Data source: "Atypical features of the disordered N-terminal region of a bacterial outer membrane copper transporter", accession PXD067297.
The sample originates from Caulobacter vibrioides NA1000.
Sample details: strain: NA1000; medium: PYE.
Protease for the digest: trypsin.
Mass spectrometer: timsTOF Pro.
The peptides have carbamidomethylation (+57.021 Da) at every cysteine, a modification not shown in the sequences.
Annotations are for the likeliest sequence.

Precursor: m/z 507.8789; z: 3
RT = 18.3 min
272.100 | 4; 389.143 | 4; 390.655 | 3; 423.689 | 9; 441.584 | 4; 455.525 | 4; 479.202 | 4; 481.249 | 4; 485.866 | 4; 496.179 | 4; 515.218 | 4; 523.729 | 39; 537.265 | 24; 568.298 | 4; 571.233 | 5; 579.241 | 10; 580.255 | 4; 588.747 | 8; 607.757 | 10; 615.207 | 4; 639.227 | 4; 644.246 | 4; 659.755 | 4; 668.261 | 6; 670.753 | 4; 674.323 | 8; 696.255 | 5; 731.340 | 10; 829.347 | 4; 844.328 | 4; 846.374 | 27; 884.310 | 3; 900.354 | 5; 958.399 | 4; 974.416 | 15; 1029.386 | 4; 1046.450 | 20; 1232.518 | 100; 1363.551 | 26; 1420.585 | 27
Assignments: y5 = 537.265 | y6 = 674.323 | y7 = 731.340 | y8 = 846.374 | y8++ = 423.689 | y10 = 1046.450 | y10++ = 523.729 | y12 = 1232.518 | y13 = 1363.551 | y14 = 1420.585 | b13++ = 659.755 | y8-NH3 = 829.347 | y9-H2O++ = 479.202 | y10-NH3++ = 515.218 | y11-H2O++ = 579.241 | y12-H2O++ = 607.757
Candidates, best first: {"TGMGEAEDGHGFEGK": 0.99}
Modifications: none
Calculated monoisotopic mass: 1520.6202 Da
Precursor mass error: -3.5 ppm
Bond coverage: 9 of 14
From protein: Fructose-1,6-bisphosphate aldolase (CCNA_03360, A0A0H3CBD8)
Residues: 151-165
Species: Caulobacter vibrioides
Termini: one end was not made by the enzyme
Order taken from the database: G4-E5, A6-E7, G11-E13, G14-K15